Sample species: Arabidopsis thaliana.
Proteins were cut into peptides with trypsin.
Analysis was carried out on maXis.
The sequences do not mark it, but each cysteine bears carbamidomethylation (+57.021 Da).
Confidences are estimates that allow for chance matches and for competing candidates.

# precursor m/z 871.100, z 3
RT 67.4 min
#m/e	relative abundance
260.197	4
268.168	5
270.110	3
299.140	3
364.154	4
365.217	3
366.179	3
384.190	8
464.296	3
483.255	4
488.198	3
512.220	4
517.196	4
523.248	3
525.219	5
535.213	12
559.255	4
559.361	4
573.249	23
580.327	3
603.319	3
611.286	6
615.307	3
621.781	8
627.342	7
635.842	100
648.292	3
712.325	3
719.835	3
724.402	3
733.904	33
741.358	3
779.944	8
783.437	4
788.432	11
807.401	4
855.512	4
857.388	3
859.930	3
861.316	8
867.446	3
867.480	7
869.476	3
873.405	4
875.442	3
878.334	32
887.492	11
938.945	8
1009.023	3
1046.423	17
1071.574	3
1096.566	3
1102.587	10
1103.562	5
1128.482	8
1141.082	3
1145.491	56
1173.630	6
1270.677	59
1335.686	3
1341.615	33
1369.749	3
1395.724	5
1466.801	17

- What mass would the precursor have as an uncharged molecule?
  2610.278 Da, from (m/z − 1.00728) × 3.

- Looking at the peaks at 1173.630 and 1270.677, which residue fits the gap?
  The distance between the peaks is 97.047, which fits the residue mass of proline (P), 97.053.

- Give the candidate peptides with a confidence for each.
  FANSDPDMPAVPVPASQVNDWLLK
Confidence: firm

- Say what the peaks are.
  y_2	260.197
int. PAV	268.168
int. PAVP	365.217
int. PASQ	384.190
int. PASQV	483.255
int. PDMPA	512.220
b_5	535.213
y_4	559.361
int. PDMPAV	611.286
y_11 2+	635.842
y_13 2+	733.904
y_14 2+	783.437
y_6	788.432
y_16 2+	867.480
b_8	878.334
y_7	887.492
b_10	1046.423
y_20 2+	1096.566
y_9	1102.587
b_11	1145.491
y_10	1173.630
y_11	1270.677
b_13	1341.615
y_12	1369.749
y_13	1466.801